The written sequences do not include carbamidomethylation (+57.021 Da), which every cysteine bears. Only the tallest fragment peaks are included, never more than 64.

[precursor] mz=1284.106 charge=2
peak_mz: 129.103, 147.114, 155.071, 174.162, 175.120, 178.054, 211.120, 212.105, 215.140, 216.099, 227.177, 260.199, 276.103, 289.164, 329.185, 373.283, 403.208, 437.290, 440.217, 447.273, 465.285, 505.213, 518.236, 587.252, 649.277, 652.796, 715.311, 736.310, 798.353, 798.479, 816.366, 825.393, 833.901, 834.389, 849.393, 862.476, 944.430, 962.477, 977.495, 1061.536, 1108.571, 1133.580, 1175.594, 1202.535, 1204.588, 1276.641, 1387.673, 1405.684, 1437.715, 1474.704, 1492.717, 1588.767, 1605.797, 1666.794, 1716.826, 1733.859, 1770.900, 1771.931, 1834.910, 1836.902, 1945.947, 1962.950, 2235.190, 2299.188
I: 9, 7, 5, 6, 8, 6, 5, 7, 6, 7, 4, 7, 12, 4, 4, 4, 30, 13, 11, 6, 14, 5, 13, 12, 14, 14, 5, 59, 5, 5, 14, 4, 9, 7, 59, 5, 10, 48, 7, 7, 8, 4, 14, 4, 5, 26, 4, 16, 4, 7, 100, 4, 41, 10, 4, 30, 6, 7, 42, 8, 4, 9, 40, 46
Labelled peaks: 175.120 -> y1, 215.140 -> a2, 216.099 -> int SQ, 227.177 -> int IL, 276.103 -> int QM[Oxidation], 289.164 -> y2, 329.185 -> int LSQ, 403.208 -> y3, 440.217 -> b4-H2O, 505.213 -> int QM[Oxidation]QT, 518.236 -> y4, 587.252 -> b5-H2O, 649.277 -> y5, 715.311 -> b6-H2O, 736.310 -> y6, 816.366 -> b7-H2O, 849.393 -> y7, 962.477 -> y8, 1175.594 -> y10, 1276.641 -> y11, 1387.673 -> y12-H2O, 1405.684 -> y12, 1474.704 -> y13-H2O, 1492.717 -> y13, 1588.767 -> y14-NH3, 1605.797 -> y14, 1716.826 -> y15-NH3, 1733.859 -> y15, 1834.910 -> y16, 1945.947 -> y17-NH3
Peptide call: ELSQM[Oxidation]QTQISETNVILSMDNNR (0.99)
Modifications: oxidation on M5
Calculated mass: 2566.2003 Da
Intensity explained: 66%
Backbone bonds with an ion: 15 of 21
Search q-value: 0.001
Neutral mass: 2566.197 Da
Cleavage: one end was not made by the enzyme

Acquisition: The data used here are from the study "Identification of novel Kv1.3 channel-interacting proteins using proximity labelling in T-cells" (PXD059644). Sample from Homo sapiens. The sample: strain: Jurkat clone E6-1; material: cells; medium: RPMI-1640 with 10% FBS. The protein sample was treated with trypsin for digestion. Which instrument? Q Exactive. Fragment peaks have been charge-reduced to 1+ wherever their charge could be determined.